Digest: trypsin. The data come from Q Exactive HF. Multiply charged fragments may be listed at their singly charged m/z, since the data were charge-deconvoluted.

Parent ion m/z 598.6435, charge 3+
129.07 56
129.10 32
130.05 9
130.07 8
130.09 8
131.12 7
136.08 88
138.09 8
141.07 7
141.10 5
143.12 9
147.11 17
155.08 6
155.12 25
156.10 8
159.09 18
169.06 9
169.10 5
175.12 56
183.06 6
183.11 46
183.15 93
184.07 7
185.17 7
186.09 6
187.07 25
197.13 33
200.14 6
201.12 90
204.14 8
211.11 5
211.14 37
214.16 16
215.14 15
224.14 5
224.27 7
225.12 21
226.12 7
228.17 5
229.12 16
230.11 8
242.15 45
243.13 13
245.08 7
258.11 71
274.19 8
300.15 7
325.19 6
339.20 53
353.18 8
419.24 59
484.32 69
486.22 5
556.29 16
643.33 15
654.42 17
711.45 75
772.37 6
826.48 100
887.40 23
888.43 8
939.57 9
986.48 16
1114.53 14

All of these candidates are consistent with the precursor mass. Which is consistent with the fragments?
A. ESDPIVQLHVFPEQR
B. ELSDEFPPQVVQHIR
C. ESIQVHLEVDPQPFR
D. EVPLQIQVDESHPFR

Option D, EVPLQIQVDESHPFR. b and y ions that find a matching peak: 1 for A, 2 for B, 2 for C and 9 for D.

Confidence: 0.99
Annotation: 175.12 y1; 419.24 y3; 556.29 y4; 643.33 y5; 772.37 y6; 887.40 y7; 986.48 y8; 1114.53 y9; 229.12 b2; 211.11 b2-H2O; 201.12 a2; 339.20 int. PLQ